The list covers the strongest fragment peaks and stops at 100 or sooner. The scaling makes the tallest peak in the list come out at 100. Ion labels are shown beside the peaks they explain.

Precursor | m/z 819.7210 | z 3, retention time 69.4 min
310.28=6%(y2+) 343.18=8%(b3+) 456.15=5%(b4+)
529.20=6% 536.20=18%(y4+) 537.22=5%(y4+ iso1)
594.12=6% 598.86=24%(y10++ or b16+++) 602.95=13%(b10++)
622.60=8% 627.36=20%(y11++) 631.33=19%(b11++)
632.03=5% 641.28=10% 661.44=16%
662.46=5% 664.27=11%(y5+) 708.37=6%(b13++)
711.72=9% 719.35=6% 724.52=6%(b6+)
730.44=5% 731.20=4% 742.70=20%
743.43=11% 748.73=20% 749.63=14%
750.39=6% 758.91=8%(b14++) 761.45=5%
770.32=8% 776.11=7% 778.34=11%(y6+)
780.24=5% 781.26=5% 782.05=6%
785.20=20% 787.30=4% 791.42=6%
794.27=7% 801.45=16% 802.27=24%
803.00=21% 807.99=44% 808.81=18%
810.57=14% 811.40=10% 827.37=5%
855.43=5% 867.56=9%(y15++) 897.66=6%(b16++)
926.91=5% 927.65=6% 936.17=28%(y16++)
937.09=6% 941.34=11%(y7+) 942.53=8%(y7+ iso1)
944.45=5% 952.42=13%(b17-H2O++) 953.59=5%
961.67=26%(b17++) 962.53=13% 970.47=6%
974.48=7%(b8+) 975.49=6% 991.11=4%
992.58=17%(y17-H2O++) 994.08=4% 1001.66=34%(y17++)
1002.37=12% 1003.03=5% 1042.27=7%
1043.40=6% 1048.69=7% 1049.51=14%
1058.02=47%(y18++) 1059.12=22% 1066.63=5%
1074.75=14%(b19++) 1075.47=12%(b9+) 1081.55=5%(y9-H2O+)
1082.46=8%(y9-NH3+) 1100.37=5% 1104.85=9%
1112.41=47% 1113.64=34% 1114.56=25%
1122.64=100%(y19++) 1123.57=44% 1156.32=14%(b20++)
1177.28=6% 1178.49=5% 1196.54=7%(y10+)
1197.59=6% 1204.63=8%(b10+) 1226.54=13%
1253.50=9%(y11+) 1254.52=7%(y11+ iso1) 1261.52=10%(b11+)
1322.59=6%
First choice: NVEIMHIHTEGPGTYNQPEYK, 0.99
Elemental formula: C108H161N29O35S; Monoisotopic mass: 2456.1431 Da; Precursor error: -0.8 ppm; Explained intensity: 44%; Bond coverage: 16 of 20; From protein: Acetyl-CoA hydrolase (A0A8W8KFX7); Species: Magallana gigas; Order not shown by the fragments: N1-V2, I7-H8, P12-G13, P18-E19

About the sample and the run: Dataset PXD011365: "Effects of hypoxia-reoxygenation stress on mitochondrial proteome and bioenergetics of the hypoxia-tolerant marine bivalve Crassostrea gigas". Sample species: Magallana gigas. Recorded for this sample: material: gill mitochondria; extract: phosphoprotein-enriched mitochondrial proteins. Digest: trypsin. Peptides were fragmented with CID. The fragment scans are low resolution (about ±0.5 m/z).